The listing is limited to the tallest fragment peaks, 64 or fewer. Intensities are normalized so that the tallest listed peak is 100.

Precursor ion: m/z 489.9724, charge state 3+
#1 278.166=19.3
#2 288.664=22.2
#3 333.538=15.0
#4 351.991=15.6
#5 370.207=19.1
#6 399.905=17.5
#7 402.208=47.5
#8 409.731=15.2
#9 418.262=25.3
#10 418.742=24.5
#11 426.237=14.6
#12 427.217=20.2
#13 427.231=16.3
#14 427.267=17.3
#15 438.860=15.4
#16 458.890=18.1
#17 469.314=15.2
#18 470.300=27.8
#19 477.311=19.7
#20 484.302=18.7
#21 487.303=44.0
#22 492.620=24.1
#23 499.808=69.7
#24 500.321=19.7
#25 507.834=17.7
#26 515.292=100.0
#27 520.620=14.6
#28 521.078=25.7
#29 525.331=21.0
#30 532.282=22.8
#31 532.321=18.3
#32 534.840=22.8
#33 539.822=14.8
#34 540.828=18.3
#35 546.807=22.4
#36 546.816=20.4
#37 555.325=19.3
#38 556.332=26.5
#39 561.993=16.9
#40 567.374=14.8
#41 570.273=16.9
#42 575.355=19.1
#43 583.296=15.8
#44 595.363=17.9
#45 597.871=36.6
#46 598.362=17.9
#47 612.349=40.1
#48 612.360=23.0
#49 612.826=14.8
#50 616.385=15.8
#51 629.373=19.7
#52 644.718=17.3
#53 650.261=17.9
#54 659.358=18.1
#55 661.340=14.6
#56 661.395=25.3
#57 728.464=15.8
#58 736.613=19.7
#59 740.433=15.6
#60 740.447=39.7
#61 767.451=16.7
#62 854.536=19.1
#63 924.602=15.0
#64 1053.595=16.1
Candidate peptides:
1. GSTRIPKIQQLVK - 99%
Mods: none
Formula: C65H118N20O18
Calculated monoisotopic mass: 1466.8933 Da
Explained intensity: 34%
Backbone bonds with an ion: 7 of 12
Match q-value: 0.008
Protein match: Endoplasmic reticulum chaperone BiP (Hspa5, P20029)
Matched peaks:
m/z 370.207: internal-IQQ
m/z 402.208: b4
m/z 418.262: b8-18^2+
m/z 427.267: b8^2+
m/z 469.314: y4-18
m/z 470.300: y4-17
m/z 477.311: y8^2+
m/z 484.302: prec-17^3+
m/z 515.292: b5
m/z 525.331: y9-17^2+
m/z 546.816: b10-17^2+
m/z 555.325: b10^2+
m/z 598.362: y5-17
m/z 612.349: b6
m/z 661.395: b12^2+
m/z 728.464: y6
m/z 740.447: b7

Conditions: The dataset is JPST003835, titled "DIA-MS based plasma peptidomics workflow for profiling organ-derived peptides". Species: Mus musculus. Sample details: material: pancreas; extract: endogenous peptide extract. The peptides under study were measured in the absence of a protease digestion step. The spectra were recorded on timsTOF HT.